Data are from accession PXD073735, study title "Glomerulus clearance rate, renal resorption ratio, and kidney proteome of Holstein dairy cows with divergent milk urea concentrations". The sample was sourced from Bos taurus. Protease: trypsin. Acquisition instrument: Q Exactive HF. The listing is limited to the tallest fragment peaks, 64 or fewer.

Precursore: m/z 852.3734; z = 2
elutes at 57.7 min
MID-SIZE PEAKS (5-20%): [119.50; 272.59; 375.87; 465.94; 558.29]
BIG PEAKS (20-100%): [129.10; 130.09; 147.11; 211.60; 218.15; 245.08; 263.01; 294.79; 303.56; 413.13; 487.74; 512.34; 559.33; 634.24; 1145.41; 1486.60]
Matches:
  (pyro)-QGDEVSMHYDPMIAK - 0.90
Mods: cyclisation to pyroglutamate on the N-terminus
Elemental formula: C73H110N18O25S2
Calculated monoisotopic mass: 1702.7331 Da
Mass error: -0.5 ppm
Share of listed intensity explained: 64%
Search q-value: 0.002
Organism: Bos taurus
Identified fragments: 559.33: y5, 1145.41: b10, 147.11: y1, 218.15: y2, 129.10: y1-H2O, 487.74: y8²⁺, 130.09: y1-NH3, 413.13: b4, 1486.60: b13, 245.08: internal DE